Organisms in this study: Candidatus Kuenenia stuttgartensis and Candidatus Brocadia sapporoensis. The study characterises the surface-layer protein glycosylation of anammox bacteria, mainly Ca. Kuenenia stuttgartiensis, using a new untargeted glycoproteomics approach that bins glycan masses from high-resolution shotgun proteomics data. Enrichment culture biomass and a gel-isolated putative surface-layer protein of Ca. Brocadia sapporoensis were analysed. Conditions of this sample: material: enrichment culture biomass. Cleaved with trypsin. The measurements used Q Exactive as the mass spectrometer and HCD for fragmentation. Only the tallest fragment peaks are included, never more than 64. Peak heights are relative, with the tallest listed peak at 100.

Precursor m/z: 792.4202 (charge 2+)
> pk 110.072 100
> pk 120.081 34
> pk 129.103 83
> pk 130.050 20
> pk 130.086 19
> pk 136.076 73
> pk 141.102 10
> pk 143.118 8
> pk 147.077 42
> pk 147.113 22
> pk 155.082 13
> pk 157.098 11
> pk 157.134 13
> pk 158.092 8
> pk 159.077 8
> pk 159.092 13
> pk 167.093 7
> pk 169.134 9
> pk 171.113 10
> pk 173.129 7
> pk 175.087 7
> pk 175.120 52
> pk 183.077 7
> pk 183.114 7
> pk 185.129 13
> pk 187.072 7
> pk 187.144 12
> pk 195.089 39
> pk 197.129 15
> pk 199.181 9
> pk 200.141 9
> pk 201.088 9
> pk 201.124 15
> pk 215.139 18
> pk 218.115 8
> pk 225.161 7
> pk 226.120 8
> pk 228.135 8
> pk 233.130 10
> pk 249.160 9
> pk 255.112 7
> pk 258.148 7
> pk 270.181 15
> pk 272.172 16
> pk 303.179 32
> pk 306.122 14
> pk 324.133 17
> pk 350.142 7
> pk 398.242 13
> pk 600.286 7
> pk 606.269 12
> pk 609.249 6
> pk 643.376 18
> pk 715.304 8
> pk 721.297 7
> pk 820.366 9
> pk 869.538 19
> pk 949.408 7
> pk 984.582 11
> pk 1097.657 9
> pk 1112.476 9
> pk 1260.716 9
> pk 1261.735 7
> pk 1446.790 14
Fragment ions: imm(H) = 110.07, imm(Y) = 136.08, y1 = 175.12, b2 = 195.09, y7 = 869.54, y5 = 643.38, b3 = 324.13, b3-H2O = 306.12, y12 = 1446.79, imm(W) = 159.09, y8 = 984.58, y9 = 1097.66, y10 = 1260.72, y1-NH3 = 158.09, b6 = 715.30, a2 = 167.09, b5 = 600.29
Putative peptide: HGEYLDLLPGWKR 99%
Molecular formula: C74H110N20O19
Theoretical neutral mass: 1582.8256 Da
Error: +0.1 ppm
Matched intensity: 40%
Protein's organism: Kuenenia stuttgartiensis
Neutral mass: 1582.826 Da
Residues whose order the peaks leave open: P9-K12
Probably co-isolated: GVLAEYEVDMGDQR (2+, m/z 791.37): b2 = 157.10, b3 = 270.18, y2 = 303.18, y5 = 606.27, y6 = 721.30, y7 = 820.37, y8 = 949.41, y9 = 1112.48